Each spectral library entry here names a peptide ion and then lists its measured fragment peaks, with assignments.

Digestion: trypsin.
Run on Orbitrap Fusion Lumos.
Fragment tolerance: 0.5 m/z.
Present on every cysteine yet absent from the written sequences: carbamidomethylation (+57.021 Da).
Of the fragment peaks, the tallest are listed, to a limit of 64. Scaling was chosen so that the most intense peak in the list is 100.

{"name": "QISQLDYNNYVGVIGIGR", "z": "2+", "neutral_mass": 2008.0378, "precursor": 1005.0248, "peaks": {"120.1": 33, "129.1": 46, "136.1": [27, "imm(Y)"], "147.2": 18, "169.1": 18, "175.1": [35, "y1"], "185.1": 16, "196.1": 17, "197.1": 34, "214.2": [81, "a2"], "215.2": 24, "216.1": 38, "232.2": [40, "y2"], "242.2": [41, "b2"], "243.2": 18, "262.2": 26, "311.2": [24, "b3-18"], "312.2": [29, "b3-17"], "314.2": 18, "329.2": [47, "b3"], "331.2": 28, "332.1": 26, "333.2": 30, "336.2": 17, "355.2": 17, "357.2": 18, "375.1": 24, "387.2": 16, "390.2": 22, "402.2": [100, "y4"], "403.2": [31, "y4 M+1"], "406.3": 16, "420.2": 19, "427.1": 23, "434.2": 19, "439.3": [26, "b4-18"], "440.3": 25, "444.3": 16, "457.2": [17, "b4"], "488.2": 20, "515.3": [59, "y5"], "516.2": [22, "y5 M+1"], "546.4": 18, "553.4": [20, "b5-17"], "562.4": 20, "661.3": 28, "667.4": [19, "b6-18"], "668.3": 17, "671.4": [68, "y7"], "747.3": 16, "770.5": [44, "y8"], "776.4": 19, "875.6": 17, "893.5": 76, "933.5": [23, "y9"], "976.4": 23, "987.5": 18, "996.1": [45, "p-18^2"], "1047.6": [28, "y10"], "1147.5": 57, "1148.6": 19, "1161.6": [36, "y11"], "1324.6": [22, "y12"], "1439.7": [17, "y13"]}}
Probability correct: 99%

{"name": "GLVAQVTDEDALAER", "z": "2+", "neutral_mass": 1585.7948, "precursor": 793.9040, "peaks": {"110.2": 17, "129.1": 26, "130.1": 14, "136.2": 17, "143.1": [27, "a2"], "147.1": 22, "169.2": 13, "171.1": [48, "b2"], "175.2": [41, "y1"], "183.1": 19, "187.2": 16, "197.2": 14, "199.1": 23, "200.3": 33, "201.2": 24, "225.1": 20, "226.1": 20, "227.1": 14, "244.2": 13, "270.2": [59, "b3"], "285.2": 14, "296.2": 24, "297.2": 18, "299.2": 22, "301.2": 15, "304.3": [13, "y2"], "313.3": [29, "a4"], "314.3": 19, "332.2": 18, "341.3": [31, "b4"], "348.2": 21, "365.2": 22, "373.1": 14, "375.3": [19, "y3"], "381.2": 13, "424.3": 17, "458.2": 17, "469.3": [16, "b5"], "476.2": 20, "477.2": 14, "488.3": [15, "y4"], "494.3": 24, "495.3": 13, "522.3": 13, "523.3": 14, "540.3": [18, "a6"], "557.2": 15, "558.2": 14, "559.3": [43, "y5"], "614.7": 13, "664.3": 24, "665.4": 24, "674.4": [16, "y6"], "735.4": 30, "736.4": 28, "803.4": [28, "y7"], "898.4": 18, "899.4": 36, "918.4": [29, "y8"], "1019.5": [100, "y9"], "1118.5": [49, "y10"], "1127.6": 15, "1246.5": [15, "y11"], "1317.6": [15, "y12"]}}
Probability correct: 99%